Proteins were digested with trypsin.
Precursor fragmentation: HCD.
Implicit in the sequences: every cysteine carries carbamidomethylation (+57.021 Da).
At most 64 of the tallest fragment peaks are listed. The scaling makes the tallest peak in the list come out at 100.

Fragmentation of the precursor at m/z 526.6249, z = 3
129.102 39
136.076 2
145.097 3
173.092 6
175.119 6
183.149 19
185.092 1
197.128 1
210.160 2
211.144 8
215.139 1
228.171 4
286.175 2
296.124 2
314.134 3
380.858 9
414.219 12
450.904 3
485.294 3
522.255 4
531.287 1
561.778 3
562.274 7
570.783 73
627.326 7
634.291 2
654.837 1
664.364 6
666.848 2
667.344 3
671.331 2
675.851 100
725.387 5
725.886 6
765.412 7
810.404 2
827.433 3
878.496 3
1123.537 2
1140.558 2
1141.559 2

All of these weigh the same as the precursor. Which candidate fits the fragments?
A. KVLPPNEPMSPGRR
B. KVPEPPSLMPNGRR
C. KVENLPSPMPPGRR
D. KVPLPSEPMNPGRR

D.

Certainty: high, 99%
Assigned peaks:
175.119	y1
185.092	int(PS)
197.128	int(VP)
210.160	b2-H2O
211.144	b2-NH3
228.171	b2
296.124	int(PSE-H2O)
314.134	int(PSE)
414.219	y7^2+
450.904	y12^3+
485.294	y4
522.255	y9^2+
561.778	y10-H2O^2+
562.274	y10-NH3^2+
570.783	y10^2+
627.326	y11^2+
666.848	y12-H2O^2+
667.344	y12-NH3^2+
675.851	y12^2+
725.387	y13^2+
725.886	y13^2+ isotope
810.404	y7-NH3
827.433	y7
1123.537	y10-NH3
1140.558	y10
1141.559	y10 isotope